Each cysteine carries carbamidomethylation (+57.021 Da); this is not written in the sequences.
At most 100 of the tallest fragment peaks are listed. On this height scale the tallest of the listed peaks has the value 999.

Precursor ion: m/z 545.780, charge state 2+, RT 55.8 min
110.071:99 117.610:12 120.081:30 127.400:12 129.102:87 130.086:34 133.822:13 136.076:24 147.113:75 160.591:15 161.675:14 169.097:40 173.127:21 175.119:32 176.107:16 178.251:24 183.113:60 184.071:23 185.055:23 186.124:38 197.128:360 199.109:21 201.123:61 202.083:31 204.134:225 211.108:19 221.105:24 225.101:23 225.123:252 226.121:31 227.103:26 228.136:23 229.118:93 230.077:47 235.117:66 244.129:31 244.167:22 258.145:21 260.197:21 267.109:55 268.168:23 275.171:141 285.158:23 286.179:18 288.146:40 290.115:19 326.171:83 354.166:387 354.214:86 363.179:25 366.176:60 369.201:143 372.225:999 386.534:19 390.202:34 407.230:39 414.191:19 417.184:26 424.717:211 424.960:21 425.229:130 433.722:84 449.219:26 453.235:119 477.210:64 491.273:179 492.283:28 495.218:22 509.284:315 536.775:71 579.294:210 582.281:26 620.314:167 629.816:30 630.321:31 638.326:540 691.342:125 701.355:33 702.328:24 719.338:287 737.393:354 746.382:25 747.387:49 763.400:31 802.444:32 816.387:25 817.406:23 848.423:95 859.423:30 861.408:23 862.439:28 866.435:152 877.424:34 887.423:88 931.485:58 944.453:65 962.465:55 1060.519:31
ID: [Gln->pyro-Glu]-QLEVEHPAGK
Est. probability: 99%
Calculated monoisotopic mass: 1089.5455 Da
Explained intensity: 75%
Bond coverage: 8 of 9
Observed mass: 1089.545 Da
Interpreted peaks: 110.071 [Imm-H], 129.102 [y1-H2O], 130.086 [y1-NH3], 147.113 [y1], 169.097 [internal PA], 186.124 [y2-H2O], 197.128 [a2], 201.123 [internal EV-CO], 204.134 [y2], 211.108 [internal EV-H2O], 225.123 [b2], 226.121 [internal PAG], 229.118 [internal EV], 235.117 [internal HP], 258.145 [y3-NH3], 267.109 [internal EH], 275.171 [y3], 326.171 [a3], 354.166 [b3], 354.214 [y4-H2O], 363.179 [internal HPAG], 366.176 [internal VEH], 369.201 [y7(2+)], 372.225 [y4], 424.717 [y8-H2O(2+)], 433.722 [y8(2+)], 453.235 [b4], 495.218 [internal EVEH], 509.284 [y5], 536.775 [parent-H2O(2+)], 582.281 [b5], 620.314 [y6-H2O], 638.326 [y6], 691.342 [a6], 719.338 [b6], 737.393 [y7], 816.387 [b7], 848.423 [y8-H2O], 866.435 [y8], 887.423 [b8], 944.453 [b9]

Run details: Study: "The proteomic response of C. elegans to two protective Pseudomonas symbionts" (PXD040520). Organism of origin: Caenorhabditis elegans. Sample details: material: whole body; genotype: wild type; treatment: Escherichia coli OP50 (control); time: 12 h post L4 (young adult); medium: peptone-free medium plates. Cleaved with trypsin. The spectra come from Orbitrap Fusion Lumos, and fragmentation was by HCD.